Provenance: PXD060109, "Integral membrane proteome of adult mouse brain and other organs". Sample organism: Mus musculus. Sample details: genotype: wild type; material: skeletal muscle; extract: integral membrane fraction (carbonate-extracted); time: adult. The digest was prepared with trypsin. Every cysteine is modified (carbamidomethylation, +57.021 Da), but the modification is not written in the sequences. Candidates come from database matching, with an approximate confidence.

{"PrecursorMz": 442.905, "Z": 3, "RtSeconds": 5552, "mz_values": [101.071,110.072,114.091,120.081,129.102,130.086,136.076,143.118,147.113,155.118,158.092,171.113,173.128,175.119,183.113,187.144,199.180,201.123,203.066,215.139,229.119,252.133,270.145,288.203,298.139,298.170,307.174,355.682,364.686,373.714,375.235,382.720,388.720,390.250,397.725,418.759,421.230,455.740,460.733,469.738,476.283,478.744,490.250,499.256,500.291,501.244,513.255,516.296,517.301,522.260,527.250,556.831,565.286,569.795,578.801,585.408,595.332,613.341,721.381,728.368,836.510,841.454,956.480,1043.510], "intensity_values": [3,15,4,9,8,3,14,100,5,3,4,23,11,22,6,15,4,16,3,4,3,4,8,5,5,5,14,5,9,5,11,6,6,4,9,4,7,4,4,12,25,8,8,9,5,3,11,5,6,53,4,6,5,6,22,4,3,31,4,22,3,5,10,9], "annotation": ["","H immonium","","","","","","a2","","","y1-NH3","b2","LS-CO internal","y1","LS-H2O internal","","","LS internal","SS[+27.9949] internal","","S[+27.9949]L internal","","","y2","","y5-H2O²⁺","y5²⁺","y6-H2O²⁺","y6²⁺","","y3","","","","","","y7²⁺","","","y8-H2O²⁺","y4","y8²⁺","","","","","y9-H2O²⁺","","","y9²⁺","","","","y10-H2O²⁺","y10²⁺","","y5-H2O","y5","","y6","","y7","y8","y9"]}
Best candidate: GLLSS[+27.9949]LDHTSIR
ID confidence: 0.90
Competing matches: nothing close
Chemical formula: C56H95N17O20 | Calculated monoisotopic mass: 1325.6939 Da | Matched intensity: 71% | Bond coverage: 10 of 11 | Protein: Cytochrome c1, heme protein, mitochondrial (Cyc1, Q9D0M3) | Location: 100-111 | Measured neutral mass: 1325.693 Da | Residues whose order the peaks leave open: G1-L2